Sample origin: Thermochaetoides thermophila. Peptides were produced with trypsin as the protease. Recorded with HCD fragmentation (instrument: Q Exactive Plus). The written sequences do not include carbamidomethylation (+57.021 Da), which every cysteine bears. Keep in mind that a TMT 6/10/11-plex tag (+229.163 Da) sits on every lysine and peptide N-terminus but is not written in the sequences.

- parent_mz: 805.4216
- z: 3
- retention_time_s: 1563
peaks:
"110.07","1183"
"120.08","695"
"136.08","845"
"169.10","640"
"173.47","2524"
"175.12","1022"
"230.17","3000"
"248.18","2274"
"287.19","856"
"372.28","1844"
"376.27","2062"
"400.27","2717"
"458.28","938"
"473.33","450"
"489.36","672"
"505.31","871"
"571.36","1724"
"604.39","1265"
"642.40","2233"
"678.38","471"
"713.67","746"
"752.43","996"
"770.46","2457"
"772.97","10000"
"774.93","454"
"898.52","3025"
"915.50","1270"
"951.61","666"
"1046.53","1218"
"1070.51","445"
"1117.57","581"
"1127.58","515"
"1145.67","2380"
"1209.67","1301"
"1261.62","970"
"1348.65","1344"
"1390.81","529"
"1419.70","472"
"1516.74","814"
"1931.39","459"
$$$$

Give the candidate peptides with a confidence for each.
1. VEIAQQPASGSAMYTVTIYR, probability 99%

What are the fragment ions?
y1 175.12
y6 752.43
y7 915.50
y8 1046.53
y9 1117.57
y11 1261.62
y12 1348.65
y13 1419.70
y14 1516.74
b2 458.28
b3 571.36
b4 642.40
b5 770.46
b6 898.52
Y immonium 136.08
intact tag 230.17

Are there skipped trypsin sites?
No missed cleavages.

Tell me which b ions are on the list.
b2, b3, b4, b5 and b6.

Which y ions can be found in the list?
y1, y6, y7, y8, y9, y11, y12, y13 and y14.

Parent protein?
Acetyl-CoA hydrolase (CTHT_0015140, G0S1X1, Chaetomium thermophilum), residues 1216 to 1235.